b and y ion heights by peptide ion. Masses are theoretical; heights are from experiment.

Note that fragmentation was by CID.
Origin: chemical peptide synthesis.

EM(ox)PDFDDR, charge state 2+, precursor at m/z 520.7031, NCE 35
175.119|3 [y1] 277.085|11 [b2] 290.146|10 [y2]
374.138|3 [b3] 382.664|100 [y6²⁺] 405.173|21 [y3]
456.182|64 [y7²⁺] 489.165|1 [b4] 552.241|9 [y4]
667.268|2 [y5] 751.260|3 [b6] 764.321|90 [y6]

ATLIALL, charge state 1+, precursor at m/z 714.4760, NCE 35
399.260|8 [b4] 429.307|2 [y4] 470.297|33 [b5]
542.391|3 [y5] 583.381|100 [b6]

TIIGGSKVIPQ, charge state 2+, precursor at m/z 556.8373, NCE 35
215.139|2 [b2] 244.129|56 [y2] 357.213|4 [y3]
385.245|2 [b4] 442.266|1 [b5] 449.771|6 [y9²⁺]
483.803|2 [b10²⁺] 506.314|4 [y10²⁺] 529.298|2 [b6]
657.393|1 [b7] 671.409|1 [y6] 728.430|4 [y7]
756.461|5 [b8] 785.452|8 [y8] 869.545|100 [b9]
898.536|7 [y9]

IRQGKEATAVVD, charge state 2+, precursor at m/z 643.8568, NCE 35
233.113|3 [y2] 270.192|7 [b2] 332.182|2 [y3]
356.709|2 [b6²⁺] 392.227|4 [b7²⁺] 398.251|2 [b3]
403.219|3 [y4] 416.724|2 [y8²⁺] 442.751|10 [b8²⁺]
455.272|4 [b4] 478.270|13 [b9²⁺] 527.804|100 [b10²⁺]
577.338|81 [b11²⁺] 583.367|7 [b5] 587.315|10 [y11²⁺]
712.410|8 [b6] 783.447|17 [b7] 884.495|7 [b8]
955.532|10 [b9] 1017.521|2 [y10] 1054.600|8 [b10]

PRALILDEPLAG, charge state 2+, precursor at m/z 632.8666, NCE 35
254.161|2 [b2] 260.160|2 [y3] 325.198|1 [b3]
357.213|18 [y4] 390.242|5 [b7²⁺] 438.282|6 [b4]
454.764|6 [b8²⁺] 486.256|8 [y5] 503.290|38 [b9²⁺]
551.366|27 [b5] 559.832|30 [b10²⁺] 584.340|2 [y11²⁺]
595.351|100 [b11²⁺] 601.283|9 [y6] 664.450|16 [b6]
714.367|7 [y7] 779.477|29 [b7] 827.451|3 [y8]
908.520|48 [b8] 1005.573|6 [b9] 1011.572|1 [y10]
1118.657|7 [b10]

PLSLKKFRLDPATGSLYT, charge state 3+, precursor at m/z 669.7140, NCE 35
283.129|8 [y2] 599.869|76 [b10²⁺] 641.314|2 [y6]
683.914|5 [b12²⁺] 734.893|6 [y13²⁺] 762.948|3 [b14²⁺]
806.464|9 [b15²⁺] 809.404|8 [y8] 855.483|3 [y15²⁺]
863.007|100 [b16²⁺] 898.999|5 [y16²⁺] 944.538|58 [b17²⁺]

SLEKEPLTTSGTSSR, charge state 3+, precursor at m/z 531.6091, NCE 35
201.123|21 [b2] 330.166|7 [b3] 348.170|29 [y7²⁺]
349.183|14 [y3] 399.224|36 [b7²⁺] 449.748|36 [b8²⁺]
450.231|36 [y4] 455.235|14 [y9²⁺] 458.261|7 [b4]
500.271|50 [b9²⁺] 503.762|14 [y10²⁺] 507.252|86 [y5]
543.787|36 [b10²⁺] 572.298|14 [b11²⁺] 594.284|43 [y6]
622.822|14 [b12²⁺] 632.331|7 [y12²⁺] 666.338|7 [b13²⁺]
684.356|7 [b6] 695.332|21 [y7] 696.852|100 [y13²⁺]
796.380|7 [y8] 797.440|29 [b7] 898.488|29 [b8]

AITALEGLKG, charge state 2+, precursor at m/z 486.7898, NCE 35
185.128|19 [b2] 204.134|19 [y2] 286.176|8 [b3]
317.218|2 [y3] 357.213|8 [b4] 374.240|12 [y4]
394.729|20 [y8²⁺] 449.274|100 [b9²⁺] 451.271|1 [y9²⁺]
470.297|25 [b5] 503.282|12 [y5] 599.340|29 [b6]
616.366|14 [y6] 656.361|5 [b7] 687.404|13 [y7]
769.445|67 [b8] 788.451|81 [y8]

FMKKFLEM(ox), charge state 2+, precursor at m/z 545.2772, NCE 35
166.053|10 [y1] 279.116|12 [b2] 295.096|8 [y2]
406.223|32 [y6²⁺] 407.211|4 [b3] 408.180|8 [y3]
462.754|18 [b7²⁺] 471.743|44 [y7²⁺] 535.306|8 [b4]
555.248|6 [y4] 682.375|10 [b5] 683.343|44 [y5]
795.459|26 [b6] 811.438|100 [y6] 924.501|36 [b7]
942.479|10 [y7]

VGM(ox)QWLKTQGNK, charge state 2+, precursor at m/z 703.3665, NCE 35
318.177|7 [y3] 547.283|43 [y5] 573.292|7 [b10²⁺]
618.270|14 [b5] 625.322|21 [y10²⁺] 630.314|14 [b11²⁺]
653.832|29 [y11²⁺] 675.378|100 [y6] 731.354|14 [b6]
788.462|43 [y7] 859.449|7 [b7] 960.497|7 [b8]
974.542|29 [y8] 1088.556|7 [b9] 1102.600|14 [y9]
1259.620|14 [b11]

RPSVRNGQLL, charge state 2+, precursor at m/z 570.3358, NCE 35
245.186|6 [y2] 254.161|9 [b2] 298.685|9 [b5²⁺]
341.193|6 [b3] 355.706|9 [b6²⁺] 384.217|18 [b7²⁺]
430.266|3 [y4] 440.262|21 [b4] 448.246|21 [b8²⁺]
492.285|15 [y9²⁺] 504.789|100 [b9²⁺] 544.309|12 [y5]
596.363|6 [b5] 700.410|3 [y6] 767.427|3 [b7]
799.478|6 [y7] 886.510|9 [y8] 983.563|59 [y9]

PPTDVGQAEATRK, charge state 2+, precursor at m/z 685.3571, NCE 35
195.113|4 [b2] 296.160|7 [b3] 303.214|4 [y2]
404.262|2 [y3] 411.187|75 [b4] 430.733|5 [y8²⁺]
475.299|25 [y4] 480.267|4 [y9²⁺] 510.256|19 [b5]
537.781|9 [y10²⁺] 567.277|11 [b6] 588.304|14 [y11²⁺]
604.341|16 [y5] 612.304|58 [b12²⁺] 636.831|100 [y12²⁺]
675.378|5 [y6] 766.373|5 [b8] 803.437|9 [y7]
860.458|53 [y8] 895.416|19 [b9] 959.527|60 [y9]
966.453|5 [b10] 1067.500|5 [b11] 1074.554|11 [y10]
1175.601|18 [y11] 1272.654|9 [y12]